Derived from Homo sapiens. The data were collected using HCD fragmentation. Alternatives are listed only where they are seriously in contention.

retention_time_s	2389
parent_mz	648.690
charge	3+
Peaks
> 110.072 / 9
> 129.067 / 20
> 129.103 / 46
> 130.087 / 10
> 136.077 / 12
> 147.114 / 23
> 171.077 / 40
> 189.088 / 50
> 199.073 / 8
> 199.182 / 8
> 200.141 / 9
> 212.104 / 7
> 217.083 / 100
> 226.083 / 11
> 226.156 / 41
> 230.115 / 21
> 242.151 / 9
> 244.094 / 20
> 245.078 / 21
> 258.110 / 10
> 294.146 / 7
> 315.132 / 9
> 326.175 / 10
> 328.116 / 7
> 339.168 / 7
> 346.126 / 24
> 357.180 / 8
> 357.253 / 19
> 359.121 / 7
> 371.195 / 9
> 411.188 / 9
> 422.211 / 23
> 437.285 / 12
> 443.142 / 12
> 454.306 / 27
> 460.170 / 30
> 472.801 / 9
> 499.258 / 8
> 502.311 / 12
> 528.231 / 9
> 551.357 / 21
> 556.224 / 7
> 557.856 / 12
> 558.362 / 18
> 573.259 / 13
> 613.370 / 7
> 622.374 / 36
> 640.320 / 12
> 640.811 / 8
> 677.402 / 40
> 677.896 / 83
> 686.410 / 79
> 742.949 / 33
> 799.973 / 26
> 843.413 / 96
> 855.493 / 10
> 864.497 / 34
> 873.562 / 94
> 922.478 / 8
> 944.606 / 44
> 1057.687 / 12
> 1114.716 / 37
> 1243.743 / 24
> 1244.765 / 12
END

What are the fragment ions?
y(1) +K = 147.11 | y(3) +PI = 357.25 | y(4) +P = 454.31 | y(5) +P = 551.36 | y(8) +PKP = 873.56 | y(8)²⁺ = 437.29 | y(9) +A = 944.61 | y(9)²⁺ = 472.80 | y(10) +L = 1057.69 | y(11) +G = 1114.72 | y(11)²⁺ = 557.86 | y(12) +E = 1243.74 | y(12)²⁺ = 622.37 | y(13)²⁺ +Q = 686.41 | y(14)²⁺ +I = 742.95 | y(15)²⁺ +N = 799.97 | y(16)²⁺ +E = 864.50 | b(2) +TD = 217.08 | b(3) +E = 346.13 | b(4) +N = 460.17 | b(5) +I = 573.26 | y(1)-H2O = 129.10 | y(1)-NH3 = 130.09 | y(12)-H2O²⁺ = 613.37 | y(13)-H2O²⁺ = 677.40 | y(13)-NH3²⁺ = 677.90 | y(16)-H2O²⁺ = 855.49 | b(2)-H2O = 199.07 | b(3)-H2O = 328.12 | b(4)-NH3 = 443.14 | b(5)-NH3 = 556.22 | b(12)-NH3²⁺ = 640.32 | a(2) = 189.09 | internal-EN-H2O = 226.08 | internal-PK = 226.16 | internal-QE-CO = 230.12 | internal-IQ = 242.15 | internal-EN = 244.09 | internal-DE = 245.08 | internal-QE = 258.11 | internal-QEG = 315.13 | internal-ENI-H2O = 339.17 | internal-ENI = 357.18 | internal-DEN = 359.12 | internal-IQE = 371.20

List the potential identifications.
TDENIQEGLAPKPPPPIK - 0.99